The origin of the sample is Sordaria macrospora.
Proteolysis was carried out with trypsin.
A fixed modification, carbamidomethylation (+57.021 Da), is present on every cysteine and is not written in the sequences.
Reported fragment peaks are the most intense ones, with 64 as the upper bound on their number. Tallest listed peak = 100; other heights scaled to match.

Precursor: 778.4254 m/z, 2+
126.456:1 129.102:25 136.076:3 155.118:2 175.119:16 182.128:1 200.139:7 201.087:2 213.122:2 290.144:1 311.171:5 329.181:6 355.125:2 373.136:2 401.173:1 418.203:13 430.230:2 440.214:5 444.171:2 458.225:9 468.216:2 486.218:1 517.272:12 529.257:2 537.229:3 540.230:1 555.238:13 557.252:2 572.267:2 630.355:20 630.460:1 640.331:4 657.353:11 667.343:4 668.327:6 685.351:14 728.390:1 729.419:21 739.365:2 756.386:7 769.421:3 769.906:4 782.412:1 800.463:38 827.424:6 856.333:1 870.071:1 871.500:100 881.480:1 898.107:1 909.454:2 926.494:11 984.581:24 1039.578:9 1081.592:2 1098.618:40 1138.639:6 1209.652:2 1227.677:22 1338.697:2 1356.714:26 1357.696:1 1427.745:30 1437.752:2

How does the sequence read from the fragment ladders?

Taking the precursor at m/z 778.4254 with its charge of 2+, we get a neutral mass of 1554.836 Da.

y ions in order from the C-terminus, measured from water plus a proton (19.018):
y1 175.119: +156.101 = R
y2 290.144: +115.025 = D
y(n) 418.203: +128.059 = a gap, perhaps Q, or A + G
y(n) 517.272: +99.069 = V
y(n) 630.355: +113.083 = L/I
y(n) 729.419: +99.064 = V
y(n) 800.463: +71.044 = A
y(n) 871.500: +71.037 = A
y(n) 984.581: +113.081 = L/I
y(n) 1098.618: +114.037 = N
y(n) 1227.677: +129.059 = E
y(n) 1356.714: +129.037 = E
y(n) 1427.745: +71.031 = A
Intact peptide (MH+) less the final y ion: 128.10 = K

b ions in order from the N-terminus, measured from a proton (1.007):
b2 200.139: +199.132 = a gap, perhaps A + K
b3 329.181: +129.042 = E
b4 458.225: +129.044 = E
b5 572.267: +114.042 = N
b6 685.351: +113.084 = L/I
b7 756.386: +71.035 = A
b8 827.424: +71.038 = A
b9 926.494: +99.070 = V
b10 1039.578: +113.084 = L/I
b11 1138.639: +99.061 = V

Partial sequence: KAEENLAAVLV[128.059 Da]DR. Read L as L or I.

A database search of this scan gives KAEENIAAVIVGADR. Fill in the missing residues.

128.059 Da is GA, whose residues add up to 128.059.
The peptide's calculated mass is 1554.837 Da.

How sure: 99%
Fragment ions:
175.119	y1
182.128	b2-H2O
200.139	b2
201.087	int(AE)
290.144	y2
311.171	b3-H2O
329.181	b3
355.125	int(EEN-H2O)
373.136	int(EEN)
401.173	y4-NH3
418.203	y4
430.230	a4
440.214	b4-H2O
444.171	int(AEEN)
458.225	b4
486.218	int(EENI)
517.272	y5
555.238	b5-NH3
572.267	b5
630.355	y6
657.353	a6
667.343	b6-H2O
668.327	b6-NH3
685.351	b6
728.390	a7
729.419	y7
739.365	b7-NH3
756.386	b7
769.421	precursor-H2O++
769.906	precursor-NH3++
800.463	y8
827.424	b8
871.500	y9
926.494	b9
984.581	y10
1039.578	b10
1081.592	y11-NH3
1098.618	y11
1138.639	b11
1209.652	y12-H2O
1227.677	y12
1338.697	y13-H2O
1356.714	y13
1427.745	y14